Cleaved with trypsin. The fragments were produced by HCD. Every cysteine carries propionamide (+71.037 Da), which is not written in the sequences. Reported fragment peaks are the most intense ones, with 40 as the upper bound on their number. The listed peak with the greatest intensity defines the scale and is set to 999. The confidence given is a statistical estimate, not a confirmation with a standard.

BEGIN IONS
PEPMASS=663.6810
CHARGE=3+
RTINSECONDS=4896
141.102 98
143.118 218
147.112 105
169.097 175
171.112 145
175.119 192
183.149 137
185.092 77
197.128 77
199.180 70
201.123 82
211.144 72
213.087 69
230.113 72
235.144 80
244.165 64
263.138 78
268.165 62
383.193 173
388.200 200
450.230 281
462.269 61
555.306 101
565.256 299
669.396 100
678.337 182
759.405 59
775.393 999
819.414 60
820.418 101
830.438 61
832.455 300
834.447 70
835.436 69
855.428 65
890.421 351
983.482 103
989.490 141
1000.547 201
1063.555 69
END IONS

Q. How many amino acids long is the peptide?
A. Residue count: 19.

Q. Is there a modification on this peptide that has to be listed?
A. No, none.

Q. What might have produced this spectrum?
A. GIAEKGIYPAVDPLDSTSR [very strong]

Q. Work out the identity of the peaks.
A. 175.119: y1; 450.230: y4; 565.256: y5; 678.337: y6; 775.393: y7; 388.200: y7++; 890.421: y8; 989.490: y9; 171.112: b2; 669.396: b7; 832.455: b8; 1000.547: b10; 143.118: a2; 141.102: internal PA-CO; 169.097: internal PA; 183.149: internal PL-CO; 185.092: internal DP-CO; 211.144: internal PL; 213.087: internal DP; 268.165: internal PAV; 383.193: internal PAVD; 462.269: internal KGIY

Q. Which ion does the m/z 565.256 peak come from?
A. That's y5 at m/z 565.256, in other words the last 5 residues (DSTSR), charge 1+.

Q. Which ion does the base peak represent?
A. At m/z 775.393 the ion is y7, which denotes the last 7 residues (PLDSTSR), charge 1+.